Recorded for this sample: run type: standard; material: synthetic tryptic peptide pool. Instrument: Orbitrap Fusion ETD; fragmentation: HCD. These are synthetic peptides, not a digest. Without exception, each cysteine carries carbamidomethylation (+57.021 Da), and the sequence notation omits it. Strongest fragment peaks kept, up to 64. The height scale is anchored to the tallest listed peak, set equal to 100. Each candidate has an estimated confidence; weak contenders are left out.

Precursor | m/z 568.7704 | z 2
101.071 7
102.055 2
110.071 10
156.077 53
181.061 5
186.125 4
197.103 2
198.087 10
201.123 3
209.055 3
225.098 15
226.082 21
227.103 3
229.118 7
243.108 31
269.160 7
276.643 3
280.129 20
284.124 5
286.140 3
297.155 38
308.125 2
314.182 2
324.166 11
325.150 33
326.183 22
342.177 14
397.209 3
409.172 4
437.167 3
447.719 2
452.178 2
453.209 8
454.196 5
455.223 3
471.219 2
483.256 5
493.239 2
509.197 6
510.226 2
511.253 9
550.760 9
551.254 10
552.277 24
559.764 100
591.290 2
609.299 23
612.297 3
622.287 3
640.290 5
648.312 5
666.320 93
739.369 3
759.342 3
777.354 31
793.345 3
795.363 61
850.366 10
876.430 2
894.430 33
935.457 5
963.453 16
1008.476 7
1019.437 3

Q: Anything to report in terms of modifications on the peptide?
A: The answer is no.

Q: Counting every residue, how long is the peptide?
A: Peptide length = 11 residues.

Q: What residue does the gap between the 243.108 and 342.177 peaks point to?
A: The spacing of 99.069 matches valine (V), whose residue mass is 99.068.

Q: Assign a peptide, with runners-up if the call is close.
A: {"QNVEGGPEGLH": 0.99}

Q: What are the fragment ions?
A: 559.764 parent-H2O(2+), 666.320 y7, 795.363 y8, 156.077 y1, 325.150 b3-NH3, 894.430 y9, 777.354 y8-H2O, 243.108 b2, 552.277 y5, 609.299 y6, 326.183 y3, 226.082 b2-NH3, 963.453 b10-H2O, 225.098 b2-H2O, 342.177 b3, 324.166 b3-H2O, 850.366 b9-H2O, 110.071 H immonium, 453.209 b4-H2O, 101.071 a1, 269.160 y2, 229.118 int(VE), 1008.476 y10, 284.124 int(GPE), 454.196 b4-NH3, 648.312 y7-H2O, 201.123 int(VE-CO), 276.643 y5(2+), 793.345 b8-H2O, 227.103 int(PE), 455.223 y4, 397.209 int(PEGL), 286.140 int(VEG), 510.226 b5-H2O, 314.182 a3, 471.219 b4, 102.055 E immonium, 447.719 y9(2+), 591.290 y6-H2O

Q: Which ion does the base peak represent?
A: The ion parent-H2O(2+) gives the peak at m/z 559.764; it corresponds to the whole peptide after loss of water.

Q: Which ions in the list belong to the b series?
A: b2, b3 and b4.

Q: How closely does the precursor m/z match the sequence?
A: The deviation from the calculated m/z of 568.7702 is +0.4 ppm.